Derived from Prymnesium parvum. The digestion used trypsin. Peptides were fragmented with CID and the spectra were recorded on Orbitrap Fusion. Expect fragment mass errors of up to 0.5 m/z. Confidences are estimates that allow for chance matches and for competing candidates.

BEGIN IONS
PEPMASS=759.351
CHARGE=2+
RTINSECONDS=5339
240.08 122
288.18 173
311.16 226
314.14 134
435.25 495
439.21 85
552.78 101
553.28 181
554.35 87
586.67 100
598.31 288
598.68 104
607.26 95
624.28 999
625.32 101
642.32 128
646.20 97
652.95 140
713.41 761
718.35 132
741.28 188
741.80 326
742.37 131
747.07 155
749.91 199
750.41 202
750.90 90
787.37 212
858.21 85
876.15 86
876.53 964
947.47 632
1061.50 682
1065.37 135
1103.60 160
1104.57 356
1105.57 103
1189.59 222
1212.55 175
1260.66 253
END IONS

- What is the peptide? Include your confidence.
  EQAQNAYDYFLR
Assignment confidence: 99%

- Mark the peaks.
  240.08 (b2-H2O); 288.18 (y2); 311.16 (b3-H2O); 435.25 (y3); 439.21 (b4-H2O); 553.28 (b5-H2O); 554.35 (b5-H2O isotope); 598.31 (y4); 624.28 (b6-H2O); 625.32 (b6-H2O isotope); 642.32 (b6); 713.41 (y5); 750.41 (precursor-H2O++); 787.37 (b7-H2O); 876.53 (y6); 947.47 (y7); 1061.50 (y8); 1065.37 (b9-H2O); 1189.59 (y9); 1212.55 (b10-H2O); 1260.66 (y10)

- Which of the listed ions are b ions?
  b6.

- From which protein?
  Transmembrane protein 231 (AB1Y20_014269, A0AB34IGA4), residues 151 to 162.